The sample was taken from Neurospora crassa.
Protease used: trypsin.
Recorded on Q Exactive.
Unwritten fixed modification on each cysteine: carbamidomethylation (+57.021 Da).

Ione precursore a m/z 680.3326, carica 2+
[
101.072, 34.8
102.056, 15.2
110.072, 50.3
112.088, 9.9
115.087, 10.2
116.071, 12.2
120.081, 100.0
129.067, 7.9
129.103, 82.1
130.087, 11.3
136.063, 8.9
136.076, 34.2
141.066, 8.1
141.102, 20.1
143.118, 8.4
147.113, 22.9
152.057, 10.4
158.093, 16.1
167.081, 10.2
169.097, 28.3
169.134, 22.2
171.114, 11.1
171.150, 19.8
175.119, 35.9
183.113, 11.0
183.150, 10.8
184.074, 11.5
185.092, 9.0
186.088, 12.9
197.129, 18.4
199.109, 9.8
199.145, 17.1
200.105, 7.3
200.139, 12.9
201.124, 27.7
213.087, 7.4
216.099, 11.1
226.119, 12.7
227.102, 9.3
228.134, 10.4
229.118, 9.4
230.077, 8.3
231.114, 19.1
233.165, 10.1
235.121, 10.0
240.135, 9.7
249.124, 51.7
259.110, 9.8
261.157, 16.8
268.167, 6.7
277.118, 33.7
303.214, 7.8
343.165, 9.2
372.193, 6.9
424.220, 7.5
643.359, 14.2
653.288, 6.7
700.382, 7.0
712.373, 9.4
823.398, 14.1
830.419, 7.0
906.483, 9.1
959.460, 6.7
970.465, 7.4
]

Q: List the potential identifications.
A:
* EFLFGLNDYNK, probability 99%

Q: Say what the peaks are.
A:
| m/z | ion |
|---|---|
| 102.06 | a_1 |
| 120.08 | immonium F |
| 129.10 | y_1-H2O |
| 130.09 | y_1-NH3 |
| 136.08 | immonium Y |
| 147.11 | y_1 |
| 249.12 | a_2 |
| 259.11 | b_2-H2O |
| 261.16 | y_2 |
| 277.12 | b_2 |
| 343.17 | internal LND |
| 372.19 | b_3-H2O |
| 424.22 | y_3 |
| 653.29 | y_5 |
| 823.40 | y_7 |
| 970.47 | y_8 |

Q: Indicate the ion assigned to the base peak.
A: The ion immonium F gives the peak at m/z 120.081; it corresponds to the immonium ion of phenylalanine.